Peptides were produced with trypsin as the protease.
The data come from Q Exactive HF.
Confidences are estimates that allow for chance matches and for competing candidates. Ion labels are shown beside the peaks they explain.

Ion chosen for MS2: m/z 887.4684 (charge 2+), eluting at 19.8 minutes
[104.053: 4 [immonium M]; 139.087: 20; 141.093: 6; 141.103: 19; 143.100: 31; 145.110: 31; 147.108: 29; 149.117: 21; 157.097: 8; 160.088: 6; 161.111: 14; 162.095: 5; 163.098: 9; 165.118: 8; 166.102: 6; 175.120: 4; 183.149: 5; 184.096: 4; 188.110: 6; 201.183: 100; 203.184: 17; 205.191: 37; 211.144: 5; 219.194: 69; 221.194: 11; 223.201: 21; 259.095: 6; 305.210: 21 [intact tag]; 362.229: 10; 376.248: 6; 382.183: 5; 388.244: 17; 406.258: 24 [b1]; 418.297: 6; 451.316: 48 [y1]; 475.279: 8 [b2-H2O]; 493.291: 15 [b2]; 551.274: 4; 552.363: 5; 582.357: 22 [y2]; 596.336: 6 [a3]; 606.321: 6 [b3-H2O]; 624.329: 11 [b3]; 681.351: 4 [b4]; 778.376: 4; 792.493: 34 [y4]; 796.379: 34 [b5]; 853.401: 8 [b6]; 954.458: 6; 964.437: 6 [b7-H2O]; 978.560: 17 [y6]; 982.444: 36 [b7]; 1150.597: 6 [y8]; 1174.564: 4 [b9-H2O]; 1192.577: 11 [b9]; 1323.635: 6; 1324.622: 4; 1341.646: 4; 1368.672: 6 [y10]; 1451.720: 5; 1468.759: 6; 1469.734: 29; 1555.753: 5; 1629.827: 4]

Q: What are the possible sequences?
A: [+304.2054]-TSMGDGEPIMK[+304.2054] (confidence 0.99)

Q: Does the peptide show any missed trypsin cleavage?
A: The peptide contains none.

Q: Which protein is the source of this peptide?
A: Neural cell adhesion molecule L1 (A0A3Q1G2H4), residues 1020 to 1030; the same sequence is also encoded elsewhere (other genes: 2).

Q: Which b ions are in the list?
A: b1, b2, b3, b4, b5, b6, b7 and b9.

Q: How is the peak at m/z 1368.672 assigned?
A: What appears at m/z 1368.672 is y10, namely the last 10 residues (SMGDGEPIMK), charge 1+.